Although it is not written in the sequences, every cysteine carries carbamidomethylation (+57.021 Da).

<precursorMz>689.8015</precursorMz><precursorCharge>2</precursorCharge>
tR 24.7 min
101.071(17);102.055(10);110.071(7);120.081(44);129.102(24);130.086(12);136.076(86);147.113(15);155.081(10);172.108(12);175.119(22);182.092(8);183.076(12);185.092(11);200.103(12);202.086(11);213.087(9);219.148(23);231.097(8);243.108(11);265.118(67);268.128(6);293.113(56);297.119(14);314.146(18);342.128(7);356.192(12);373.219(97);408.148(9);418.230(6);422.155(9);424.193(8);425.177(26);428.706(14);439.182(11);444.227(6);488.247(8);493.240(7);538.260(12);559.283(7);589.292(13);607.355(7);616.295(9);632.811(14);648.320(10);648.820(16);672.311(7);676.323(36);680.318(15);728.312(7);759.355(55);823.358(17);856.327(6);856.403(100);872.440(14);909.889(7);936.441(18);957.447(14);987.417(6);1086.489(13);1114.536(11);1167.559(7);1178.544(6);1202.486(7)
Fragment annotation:
147.113  y1
418.230  y4
759.355  y7
856.403  y8
428.706  y8^2
957.447  y9
1086.489  y10
293.113  b2
422.155  b3
129.102  y1-H2O
130.086  y1-NH3
265.118  a2
342.128  int(PED)
439.182  int(PPED)
102.055  imm(E)
136.076  imm(Y)
Peptide call: YEETPPEDEAAK, 0.99
Molecular formula: C59H87N13O25 | Precursor error: -3.7 ppm | Explained intensity: 42% | Bond coverage: 6 of 11 | Organism: Sparus aurata | Measured neutral mass: 1377.588 Da | Residues the ladder does not order: Y1-E2, P6-D8, E9-A11
Probably mixed in: QANQLM[+15.9949]STDPTR (2+), giving y1 175.119, b2 200.103, b3 314.146, y3 373.219, y4 488.247, y5 589.292, y6 676.323, y7 823.358, y8 936.441, y10 1178.544

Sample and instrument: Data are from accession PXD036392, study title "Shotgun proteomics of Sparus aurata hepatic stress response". The biological material was derived from Sparus aurata. Proteins were proteolysed with trypsin. Recorded on Q Exactive.